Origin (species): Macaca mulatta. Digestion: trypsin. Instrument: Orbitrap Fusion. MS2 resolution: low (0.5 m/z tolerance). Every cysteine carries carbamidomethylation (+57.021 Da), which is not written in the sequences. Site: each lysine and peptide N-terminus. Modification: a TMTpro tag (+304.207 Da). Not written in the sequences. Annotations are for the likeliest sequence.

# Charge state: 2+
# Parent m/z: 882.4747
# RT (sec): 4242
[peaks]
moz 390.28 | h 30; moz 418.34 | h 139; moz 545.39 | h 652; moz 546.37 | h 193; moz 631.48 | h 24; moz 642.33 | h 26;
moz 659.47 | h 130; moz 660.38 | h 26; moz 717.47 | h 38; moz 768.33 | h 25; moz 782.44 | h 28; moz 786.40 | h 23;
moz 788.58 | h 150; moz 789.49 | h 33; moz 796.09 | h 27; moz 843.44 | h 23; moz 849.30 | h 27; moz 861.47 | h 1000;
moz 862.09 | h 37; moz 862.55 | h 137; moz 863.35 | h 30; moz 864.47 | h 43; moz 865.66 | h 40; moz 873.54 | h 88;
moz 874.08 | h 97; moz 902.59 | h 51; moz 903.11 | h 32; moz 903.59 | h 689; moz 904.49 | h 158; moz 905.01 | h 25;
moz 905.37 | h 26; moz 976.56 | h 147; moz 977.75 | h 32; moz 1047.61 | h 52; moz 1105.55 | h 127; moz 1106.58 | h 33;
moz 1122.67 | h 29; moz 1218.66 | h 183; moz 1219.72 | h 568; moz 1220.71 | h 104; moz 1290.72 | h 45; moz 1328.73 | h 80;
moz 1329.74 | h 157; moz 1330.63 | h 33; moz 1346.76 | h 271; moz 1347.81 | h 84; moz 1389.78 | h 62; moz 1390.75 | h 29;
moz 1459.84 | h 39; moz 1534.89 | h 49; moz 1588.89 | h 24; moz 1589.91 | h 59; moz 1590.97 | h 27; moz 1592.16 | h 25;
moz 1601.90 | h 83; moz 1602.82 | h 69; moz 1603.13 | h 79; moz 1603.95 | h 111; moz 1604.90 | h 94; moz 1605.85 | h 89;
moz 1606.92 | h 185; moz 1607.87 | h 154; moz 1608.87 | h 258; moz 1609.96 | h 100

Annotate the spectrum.
y5 545.39, y6 660.38, y7 717.47, y9 861.47, y10 976.56, y11 1105.55, y12 1218.66, y13 1346.76, b1 418.34, b2 546.37, b3 659.47, b4 788.58, b5 903.59, b7 1047.61, b9 1219.72, b10 1290.72, b11 1389.78, b13 1589.91, y8-H2O 786.40, y9-H2O 843.44, y13-H2O 1328.73, y13-NH3 1329.74, a1 390.28, a3 631.48, precursor-H2O^2+ 873.54, b4 isotope 789.49, b5 isotope 904.49, y10 isotope 977.75, y11 isotope 1106.58, b9 isotope 1220.71, y13-NH3 isotope 1330.63, y13 isotope 1347.81, b11 isotope 1390.75, b13 isotope 1590.97

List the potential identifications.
{"IQIEDGSGDAVLSR": "almost certain"}